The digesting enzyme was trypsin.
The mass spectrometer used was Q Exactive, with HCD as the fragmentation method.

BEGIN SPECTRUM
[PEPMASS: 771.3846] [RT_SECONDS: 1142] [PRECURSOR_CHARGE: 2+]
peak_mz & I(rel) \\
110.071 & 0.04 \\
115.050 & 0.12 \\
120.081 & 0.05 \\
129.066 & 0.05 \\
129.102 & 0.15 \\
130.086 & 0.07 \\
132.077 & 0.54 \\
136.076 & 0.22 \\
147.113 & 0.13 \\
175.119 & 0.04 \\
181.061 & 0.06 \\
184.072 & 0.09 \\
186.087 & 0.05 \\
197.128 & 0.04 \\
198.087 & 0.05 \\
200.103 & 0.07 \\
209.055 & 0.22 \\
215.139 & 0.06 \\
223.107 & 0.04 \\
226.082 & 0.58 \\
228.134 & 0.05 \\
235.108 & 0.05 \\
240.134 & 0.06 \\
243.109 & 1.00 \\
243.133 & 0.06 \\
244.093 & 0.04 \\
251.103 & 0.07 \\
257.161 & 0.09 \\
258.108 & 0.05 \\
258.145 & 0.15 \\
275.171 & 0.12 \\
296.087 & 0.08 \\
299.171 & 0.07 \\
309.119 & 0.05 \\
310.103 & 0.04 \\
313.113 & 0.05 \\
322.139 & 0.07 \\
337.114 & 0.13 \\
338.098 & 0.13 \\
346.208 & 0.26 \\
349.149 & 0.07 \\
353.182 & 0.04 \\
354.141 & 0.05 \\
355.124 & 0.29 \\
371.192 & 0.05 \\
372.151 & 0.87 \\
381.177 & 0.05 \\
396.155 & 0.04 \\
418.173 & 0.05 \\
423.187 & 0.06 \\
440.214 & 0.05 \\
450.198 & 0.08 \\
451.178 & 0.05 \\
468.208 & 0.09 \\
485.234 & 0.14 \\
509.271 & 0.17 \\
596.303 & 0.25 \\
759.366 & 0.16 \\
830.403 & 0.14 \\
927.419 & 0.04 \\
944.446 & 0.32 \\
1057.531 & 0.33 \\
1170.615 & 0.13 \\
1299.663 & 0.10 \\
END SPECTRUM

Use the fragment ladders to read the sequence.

Taking the precursor at m/z 771.3846 with its charge of 2+, we get a neutral mass of 1540.755 Da.

y ladder (C-terminus first), start = water + proton (19.018):
y1 147.113: +128.095 = K
y2 275.171: +128.058 = Q
y3 346.208: +71.037 = A
y4 509.271: +163.063 = Y
y5 596.303: +87.032 = S
y6 759.366: +163.063 = Y
y7 830.403: +71.037 = A
y8 944.446: +114.043 = N
y9 1057.531: +113.085 = L/I
y10 1170.615: +113.084 = L/I
y11 1299.663: +129.048 = E
Going from the last y ion to the whole peptide (MH+): 242.10 = tentatively N + Q, order unknown

b ladder, read from the N-terminal end, beginning with a proton (1.007):
b2 243.109: +242.102 = tentatively N + Q, order unknown
b3 372.151: +129.042 = E
b4 485.234: +113.083 = L/I

So far the sequence reads (242.102 Da)ELLNAYSYAQK, with masses in place of the unread parts. L = Leu or Ile.

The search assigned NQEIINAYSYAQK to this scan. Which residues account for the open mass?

242.102 = NQ (calculated 242.102)
Calculated mass 1540.752 Da; observed 1540.755 Da.

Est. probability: 99%
Interpreted peaks: 147.113 is y1+, 275.171 is y2+, 346.208 is y3+, 509.271 is y4+, 596.303 is y5+, 759.366 is y6+, 830.403 is y7+, 944.446 is y8+, 1057.531 is y9+, 1170.615 is y10+, 1299.663 is y11+, 243.109 is b2+, 372.151 is b3+, 485.234 is b4+, 129.102 is y1-H2O+, 130.086 is y1-NH3+, 257.161 is y2-H2O+, 258.145 is y2-NH3+, 927.419 is y8-NH3+, 226.082 is b2-NH3+, 354.141 is b3-H2O+, 355.124 is b3-NH3+, 468.208 is b4-NH3+, 186.087 is internal-NA, 200.103 is internal-AQ, 215.139 is internal-EI-CO, 223.107 is internal-YS-CO, 228.134 is internal-IN, 235.108 is internal-AY, 243.133 is internal-EI, 251.103 is internal-YS, 258.108 is internal-QE, 299.171 is internal-INA, 322.139 is internal-AYS, 349.149 is internal-NAY, 353.182 is internal-QEI-H2O, 371.192 is internal-QEI, 450.198 is internal-SYAQ, 136.076 is imm Y